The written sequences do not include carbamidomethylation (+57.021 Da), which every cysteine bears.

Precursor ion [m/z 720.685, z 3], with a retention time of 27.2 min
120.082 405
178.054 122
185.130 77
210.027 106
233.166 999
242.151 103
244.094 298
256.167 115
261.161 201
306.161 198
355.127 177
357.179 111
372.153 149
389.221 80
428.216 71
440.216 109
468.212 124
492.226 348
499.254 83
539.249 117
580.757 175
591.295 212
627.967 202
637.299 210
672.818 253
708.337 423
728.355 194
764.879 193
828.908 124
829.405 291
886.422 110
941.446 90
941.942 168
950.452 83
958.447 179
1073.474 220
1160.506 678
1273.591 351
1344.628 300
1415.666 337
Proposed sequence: FIQDGAIAALSDETHVGEMR 99%
Modifications: none
Chemical formula: C92H146N26O32S
Monoisotopic mass: 2159.0317 Da
Bond coverage: 15 of 19
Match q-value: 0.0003
Organism: Kuenenia stuttgartiensis
Precursor neutral mass: 2159.033 Da
Specificity: one end was not made by the enzyme
Order not shown by the fragments: F1-I2, G5-A6, G17-E18, M19-R20
Annotated peaks: [(120.082, "Imm-F"), (185.130, "int AI"), (233.166, "a2"), (242.151, "int IQ"), (244.094, "int QD"), (256.167, "int AIA"), (261.161, "b2"), (306.161, "y2"), (357.179, "int IQD"), (372.153, "int QDGA"), (389.221, "b3"), (492.226, "y4"), (580.757, "y10++"), (591.295, "y5"), (637.299, "y11++"), (672.818, "y12++"), (708.337, "y13++"), (728.355, "y6"), (764.879, "y14++"), (828.908, "y16++"), (829.405, "y7"), (886.422, "y17++"), (941.446, "y18-H2O++"), (941.942, "y18-NH3++"), (950.452, "y18++"), (958.447, "y8"), (1073.474, "y9"), (1160.506, "y10"), (1273.591, "y11"), (1344.628, "y12"), (1415.666, "y13")]

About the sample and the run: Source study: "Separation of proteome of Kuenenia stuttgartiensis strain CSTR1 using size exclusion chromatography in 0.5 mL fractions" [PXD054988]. Sample source (organism): Candidatus Kuenenia stuttgartensis. Sample conditions: run type: fraction series; strain: CSTR1; material: cell extract; extract: size exclusion fraction F17 (0.5 mL); fraction: F17. The proteins were cleaved with trypsin. Instrument = Orbitrap Fusion; fragmentation = HCD.